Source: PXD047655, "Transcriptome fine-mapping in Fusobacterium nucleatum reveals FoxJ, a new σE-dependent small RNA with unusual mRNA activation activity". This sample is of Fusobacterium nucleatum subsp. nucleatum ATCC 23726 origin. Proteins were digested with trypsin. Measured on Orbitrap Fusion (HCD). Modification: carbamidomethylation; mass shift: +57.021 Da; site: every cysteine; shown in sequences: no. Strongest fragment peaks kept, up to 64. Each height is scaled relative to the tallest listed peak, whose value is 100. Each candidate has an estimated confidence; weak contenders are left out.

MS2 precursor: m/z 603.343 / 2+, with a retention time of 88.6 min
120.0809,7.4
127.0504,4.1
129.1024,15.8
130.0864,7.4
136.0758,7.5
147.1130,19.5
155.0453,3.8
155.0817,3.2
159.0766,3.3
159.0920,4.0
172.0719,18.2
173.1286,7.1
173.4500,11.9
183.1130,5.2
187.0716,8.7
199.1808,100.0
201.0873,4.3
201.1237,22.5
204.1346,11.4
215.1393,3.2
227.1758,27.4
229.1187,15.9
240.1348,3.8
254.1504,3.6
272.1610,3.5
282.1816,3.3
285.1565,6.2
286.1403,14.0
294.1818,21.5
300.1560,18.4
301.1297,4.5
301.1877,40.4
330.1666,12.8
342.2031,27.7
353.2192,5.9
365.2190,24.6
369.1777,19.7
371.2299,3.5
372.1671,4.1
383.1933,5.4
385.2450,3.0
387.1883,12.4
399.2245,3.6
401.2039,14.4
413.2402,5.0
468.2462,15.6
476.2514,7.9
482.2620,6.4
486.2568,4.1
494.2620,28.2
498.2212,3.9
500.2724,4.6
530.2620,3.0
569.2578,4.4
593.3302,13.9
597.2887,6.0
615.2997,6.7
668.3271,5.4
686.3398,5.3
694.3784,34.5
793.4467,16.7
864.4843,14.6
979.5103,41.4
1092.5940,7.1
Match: LLDAVTVEAFK (99%)
PTMs: none | Formula: C56H92N12O17 | Calculated monoisotopic mass: 1204.6703 Da | Explained intensity: 72% | Bond coverage: 10 of 10 | Protein match: Penicillin-binding protein, 1A family (HMPREF0397_2079, D5RFU4) | Residues: 434-444 | Taxon: Fusobacterium nucleatum | Precursor neutral mass: 1204.671 Da | Order not shown by the fragments: none
Peak annotations: {"a2+": 199.1808, "y9+": 979.5103, "y6+": 694.3784, "y4+": 494.2620, "b3+": 342.2031, "b2+": 227.1758, "y3+": 365.2190, "int(VT)": 201.1237, "y2+": 294.1818, "y1+": 147.1130, "int(LDA)": 300.1560, "y7+": 793.4467, "int(LD)": 229.1187, "y1-H2O+": 129.1024, "y8+": 864.4843, "int(TVEA)": 401.2039, "int(DAV)": 286.1403, "y5+": 593.3302, "int(TVE)": 330.1666, "int(DAVT)": 387.1883, "int(DA)": 187.0716, "y4-H2O+": 476.2514, "Imm-F": 120.0809, "y1-NH3+": 130.0864, "int(VT-CO)": 173.1286, "y10+": 1092.5940, "int(VT-H2O)": 183.1130, "b4+": 413.2402, "int(EA)": 201.0873, "int(LDAV)": 399.2245, "int(AVT-H2O)": 254.1504, "int(AVT)": 272.1610, "int(AVTV)": 371.2299, "int(DA-CO)": 159.0766, "a4+": 385.2450}